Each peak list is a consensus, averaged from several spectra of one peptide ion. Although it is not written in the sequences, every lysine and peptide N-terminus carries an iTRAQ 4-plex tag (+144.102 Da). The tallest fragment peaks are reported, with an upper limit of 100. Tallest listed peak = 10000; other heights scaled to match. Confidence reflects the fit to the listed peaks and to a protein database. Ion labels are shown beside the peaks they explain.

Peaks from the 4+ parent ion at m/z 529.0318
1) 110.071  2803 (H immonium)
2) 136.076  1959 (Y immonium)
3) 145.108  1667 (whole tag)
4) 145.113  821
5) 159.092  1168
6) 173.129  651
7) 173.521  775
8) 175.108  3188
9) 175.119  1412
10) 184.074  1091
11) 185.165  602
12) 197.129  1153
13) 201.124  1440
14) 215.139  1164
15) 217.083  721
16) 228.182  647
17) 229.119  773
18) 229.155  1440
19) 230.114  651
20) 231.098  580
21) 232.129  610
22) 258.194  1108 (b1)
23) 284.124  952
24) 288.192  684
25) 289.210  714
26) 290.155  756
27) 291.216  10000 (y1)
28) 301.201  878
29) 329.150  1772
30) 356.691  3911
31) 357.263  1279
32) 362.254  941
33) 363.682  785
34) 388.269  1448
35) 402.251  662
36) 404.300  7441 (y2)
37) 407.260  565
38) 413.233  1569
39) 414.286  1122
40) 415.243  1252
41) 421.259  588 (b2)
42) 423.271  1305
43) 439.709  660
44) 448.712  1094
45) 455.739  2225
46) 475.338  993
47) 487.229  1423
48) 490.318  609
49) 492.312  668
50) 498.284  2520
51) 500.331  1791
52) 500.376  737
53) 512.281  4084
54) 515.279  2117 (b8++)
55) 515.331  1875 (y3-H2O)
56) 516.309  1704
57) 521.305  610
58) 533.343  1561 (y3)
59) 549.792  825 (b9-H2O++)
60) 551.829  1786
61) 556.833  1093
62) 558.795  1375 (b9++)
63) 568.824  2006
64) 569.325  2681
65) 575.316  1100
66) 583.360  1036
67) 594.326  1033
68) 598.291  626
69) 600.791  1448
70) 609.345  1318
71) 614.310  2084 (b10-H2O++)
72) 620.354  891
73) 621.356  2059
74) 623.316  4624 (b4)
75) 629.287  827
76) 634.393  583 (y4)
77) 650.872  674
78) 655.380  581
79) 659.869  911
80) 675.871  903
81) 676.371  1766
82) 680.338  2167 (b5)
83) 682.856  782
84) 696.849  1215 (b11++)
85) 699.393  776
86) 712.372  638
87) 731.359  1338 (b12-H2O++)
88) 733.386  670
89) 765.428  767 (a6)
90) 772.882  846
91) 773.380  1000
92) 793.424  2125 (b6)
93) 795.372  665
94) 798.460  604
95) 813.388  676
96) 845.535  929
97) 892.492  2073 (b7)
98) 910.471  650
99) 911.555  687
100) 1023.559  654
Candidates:
#1 IYSDGLVHSEFSTELK [0.99]
Mods: only the fixed ones
Bond coverage: 13 of 15
Residues the ladder does not order: S3-D4, E10-F11

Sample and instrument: The origin of the sample is Plasmodium falciparum. Precursor fragmentation: HCD.